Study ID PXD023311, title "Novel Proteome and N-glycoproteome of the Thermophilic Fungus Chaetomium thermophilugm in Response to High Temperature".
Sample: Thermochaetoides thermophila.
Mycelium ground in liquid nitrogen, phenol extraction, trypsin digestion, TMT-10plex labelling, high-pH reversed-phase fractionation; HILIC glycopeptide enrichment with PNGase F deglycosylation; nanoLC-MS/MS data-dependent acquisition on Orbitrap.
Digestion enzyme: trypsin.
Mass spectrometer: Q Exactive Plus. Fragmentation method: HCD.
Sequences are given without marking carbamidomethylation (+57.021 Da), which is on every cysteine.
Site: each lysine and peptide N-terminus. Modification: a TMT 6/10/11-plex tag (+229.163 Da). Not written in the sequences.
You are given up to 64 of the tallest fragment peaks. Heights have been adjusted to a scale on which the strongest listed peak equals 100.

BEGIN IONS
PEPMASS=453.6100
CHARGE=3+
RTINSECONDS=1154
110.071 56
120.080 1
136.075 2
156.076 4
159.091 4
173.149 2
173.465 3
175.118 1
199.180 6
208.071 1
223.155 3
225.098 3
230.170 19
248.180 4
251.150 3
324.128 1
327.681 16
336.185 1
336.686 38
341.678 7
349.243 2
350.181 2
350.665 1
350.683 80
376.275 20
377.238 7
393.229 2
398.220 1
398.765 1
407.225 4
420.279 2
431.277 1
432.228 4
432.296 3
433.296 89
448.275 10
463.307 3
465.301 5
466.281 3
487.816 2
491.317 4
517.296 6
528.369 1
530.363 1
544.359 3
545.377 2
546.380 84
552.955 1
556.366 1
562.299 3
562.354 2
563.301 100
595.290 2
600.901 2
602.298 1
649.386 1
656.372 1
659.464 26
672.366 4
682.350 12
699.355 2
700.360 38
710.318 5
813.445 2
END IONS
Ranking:
1) FHGELIGK (high, 98%)
Elemental formula: C58[13C]8H105N13[15N]2O15
Monoisotopic mass: 1357.8124 Da
Error: -3.1 ppm
Backbone bonds with an ion: 5 of 7
Protein: Putative SCP160 protein (CTHT_0044100, G0S906)
Protein's organism: Chaetomium thermophilum
Order not shown by the fragments: H2-E4
Peak assignments:
- imm H, 110.071
- imm F, 120.080
- cleaved tag, 230.170
- HGE internal, 324.128
- b4-H2O++, 341.678
- a1+, 349.243
- b4++, 350.683
- y1+, 376.275
- b1+, 377.238
- b5-H2O++, 398.220
- b5++, 407.225
- y2+, 433.296
- y3-H2O+, 528.369
- y3+, 546.380
- y4+, 659.464
- a4+, 672.366
- b4-H2O+, 682.350
- b4+, 700.360
- b5+, 813.445